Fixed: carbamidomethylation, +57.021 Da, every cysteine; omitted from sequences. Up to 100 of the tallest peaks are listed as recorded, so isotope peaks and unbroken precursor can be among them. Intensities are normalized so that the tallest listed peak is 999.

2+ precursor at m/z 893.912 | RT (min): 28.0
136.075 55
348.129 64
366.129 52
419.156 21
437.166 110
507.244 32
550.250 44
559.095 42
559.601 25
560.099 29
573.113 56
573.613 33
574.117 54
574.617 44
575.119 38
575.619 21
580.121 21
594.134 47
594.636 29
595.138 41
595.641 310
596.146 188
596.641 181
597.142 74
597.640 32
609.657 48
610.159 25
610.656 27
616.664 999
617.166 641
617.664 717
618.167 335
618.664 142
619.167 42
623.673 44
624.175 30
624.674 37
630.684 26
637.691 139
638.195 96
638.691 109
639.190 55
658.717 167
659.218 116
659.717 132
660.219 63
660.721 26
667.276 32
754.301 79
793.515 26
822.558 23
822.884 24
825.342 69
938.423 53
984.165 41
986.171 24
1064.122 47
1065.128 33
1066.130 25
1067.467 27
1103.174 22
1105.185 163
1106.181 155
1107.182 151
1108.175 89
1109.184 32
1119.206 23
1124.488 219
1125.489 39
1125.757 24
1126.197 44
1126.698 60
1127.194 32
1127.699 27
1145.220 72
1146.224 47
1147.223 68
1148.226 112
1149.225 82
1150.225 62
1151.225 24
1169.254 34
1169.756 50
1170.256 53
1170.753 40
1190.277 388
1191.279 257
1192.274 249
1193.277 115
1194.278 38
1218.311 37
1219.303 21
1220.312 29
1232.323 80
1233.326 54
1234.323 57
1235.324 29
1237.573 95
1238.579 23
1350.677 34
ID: DSYALLGELASCGSTDK
Confidence in the match: 0.99
Modified residues: only the fixed ones | Calculated mass: 1785.8091 Da | Bond coverage: 10 of 16 | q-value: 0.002 | Neutral mass: 1785.809 Da | Termini: one end was not made by the enzyme | Residues whose order the peaks leave open: D1-Y3, G13-K17
Fragment ions:
- 136.075: Imm-Y
- 366.129: b3
- 419.156: b4-H2O
- 437.166: b4
- 507.244: y5
- 550.250: b5
- 667.276: y6
- 754.301: y7
- 825.342: y8
- 938.423: y9
- 1067.467: y10
- 1124.488: y11
- 1125.489: y11 isotope
- 1237.573: y12
- 1238.579: y12 isotope

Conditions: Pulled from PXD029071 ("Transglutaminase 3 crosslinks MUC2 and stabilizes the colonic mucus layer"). Sample organism: Mus musculus. The digesting enzyme was trypsin. MS/MS acquired on Q Exactive HF.